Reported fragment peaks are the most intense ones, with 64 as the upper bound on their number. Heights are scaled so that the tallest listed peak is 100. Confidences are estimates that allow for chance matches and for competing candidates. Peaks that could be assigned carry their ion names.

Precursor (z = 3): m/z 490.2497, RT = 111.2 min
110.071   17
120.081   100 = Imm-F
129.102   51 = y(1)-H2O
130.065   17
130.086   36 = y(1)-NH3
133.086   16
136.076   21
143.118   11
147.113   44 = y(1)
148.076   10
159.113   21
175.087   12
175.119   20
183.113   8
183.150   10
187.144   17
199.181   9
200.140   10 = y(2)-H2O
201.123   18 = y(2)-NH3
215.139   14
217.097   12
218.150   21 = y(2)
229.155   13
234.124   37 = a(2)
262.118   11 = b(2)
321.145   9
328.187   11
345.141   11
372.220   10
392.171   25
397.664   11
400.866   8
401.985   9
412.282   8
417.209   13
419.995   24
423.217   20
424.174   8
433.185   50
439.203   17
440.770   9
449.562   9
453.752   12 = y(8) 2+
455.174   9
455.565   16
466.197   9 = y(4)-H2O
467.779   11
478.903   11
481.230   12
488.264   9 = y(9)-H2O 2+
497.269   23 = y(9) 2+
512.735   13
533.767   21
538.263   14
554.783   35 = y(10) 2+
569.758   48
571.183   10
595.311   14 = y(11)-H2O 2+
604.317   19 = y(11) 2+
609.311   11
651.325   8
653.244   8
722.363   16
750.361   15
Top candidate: NFVDSPIIVDIAK + a calcium ion in place of two protons (+37.947 Da) (site open)
Certainty: 90%
From protein: Lysosomal acid glucosylceramidase (GBA1, Q2KHZ8)
Protein's organism: Bos taurus

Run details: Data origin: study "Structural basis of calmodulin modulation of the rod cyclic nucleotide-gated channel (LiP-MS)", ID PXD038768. The biological material was derived from Bos taurus. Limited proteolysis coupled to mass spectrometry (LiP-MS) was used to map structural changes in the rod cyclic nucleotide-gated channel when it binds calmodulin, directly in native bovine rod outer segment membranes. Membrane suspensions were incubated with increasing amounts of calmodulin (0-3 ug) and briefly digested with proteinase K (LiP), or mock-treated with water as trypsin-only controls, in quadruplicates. The sample: material: rod outer segment membranes. enzyme=trypsin. For these measurements the instrument was Orbitrap Exploris 480 and fragmentation was done by HCD.